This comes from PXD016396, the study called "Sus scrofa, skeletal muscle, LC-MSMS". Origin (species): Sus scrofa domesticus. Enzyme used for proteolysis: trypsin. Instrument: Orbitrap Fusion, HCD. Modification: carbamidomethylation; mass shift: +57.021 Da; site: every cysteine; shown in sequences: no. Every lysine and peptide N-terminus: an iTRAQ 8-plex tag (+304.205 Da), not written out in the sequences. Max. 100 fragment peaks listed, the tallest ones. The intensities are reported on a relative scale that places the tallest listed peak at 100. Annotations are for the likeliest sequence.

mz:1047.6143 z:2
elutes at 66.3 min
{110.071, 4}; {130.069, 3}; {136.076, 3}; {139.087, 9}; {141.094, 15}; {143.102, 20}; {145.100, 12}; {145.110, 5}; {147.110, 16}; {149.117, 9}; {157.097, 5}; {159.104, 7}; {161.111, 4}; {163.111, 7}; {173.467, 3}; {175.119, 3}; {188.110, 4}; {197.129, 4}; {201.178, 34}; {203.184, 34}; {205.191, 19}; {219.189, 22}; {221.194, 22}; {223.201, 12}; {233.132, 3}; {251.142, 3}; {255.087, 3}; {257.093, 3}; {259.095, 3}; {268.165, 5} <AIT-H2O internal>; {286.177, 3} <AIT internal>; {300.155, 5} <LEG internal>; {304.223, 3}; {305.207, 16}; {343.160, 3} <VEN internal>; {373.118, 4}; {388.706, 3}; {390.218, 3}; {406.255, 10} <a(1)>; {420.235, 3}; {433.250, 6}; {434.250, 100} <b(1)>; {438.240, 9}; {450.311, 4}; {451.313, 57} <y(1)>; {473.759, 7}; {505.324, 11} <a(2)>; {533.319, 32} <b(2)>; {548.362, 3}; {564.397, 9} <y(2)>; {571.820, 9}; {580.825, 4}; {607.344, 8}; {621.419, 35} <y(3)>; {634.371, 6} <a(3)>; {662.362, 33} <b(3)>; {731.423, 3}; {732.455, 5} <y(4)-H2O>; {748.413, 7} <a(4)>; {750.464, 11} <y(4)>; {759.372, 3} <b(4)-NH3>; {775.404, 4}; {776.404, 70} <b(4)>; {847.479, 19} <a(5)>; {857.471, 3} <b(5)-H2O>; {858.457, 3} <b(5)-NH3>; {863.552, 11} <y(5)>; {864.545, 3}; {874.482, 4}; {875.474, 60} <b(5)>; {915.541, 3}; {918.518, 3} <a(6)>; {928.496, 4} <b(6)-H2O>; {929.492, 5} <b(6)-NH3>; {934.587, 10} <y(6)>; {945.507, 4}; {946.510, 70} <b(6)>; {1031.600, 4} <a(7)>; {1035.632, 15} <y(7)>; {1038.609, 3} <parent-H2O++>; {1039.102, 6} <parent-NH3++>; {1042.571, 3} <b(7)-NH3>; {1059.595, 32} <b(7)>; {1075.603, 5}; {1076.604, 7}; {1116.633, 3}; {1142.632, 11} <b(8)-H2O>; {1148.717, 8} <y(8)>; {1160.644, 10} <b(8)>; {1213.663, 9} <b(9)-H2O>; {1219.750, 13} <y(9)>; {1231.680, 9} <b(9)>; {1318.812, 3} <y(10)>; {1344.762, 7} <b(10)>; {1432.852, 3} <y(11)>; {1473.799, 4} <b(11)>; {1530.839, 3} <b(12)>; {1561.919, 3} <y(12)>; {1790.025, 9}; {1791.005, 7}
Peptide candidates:
1) EVENVAITALEGLK [99%]
PTMs: only the fixed ones | Formula: C79[13C]14H160N22[15N]2O29 | Precursor mass error: -2.5 ppm | Explained intensity: 64% | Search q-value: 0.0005 | Neutral mass: 2093.214 Da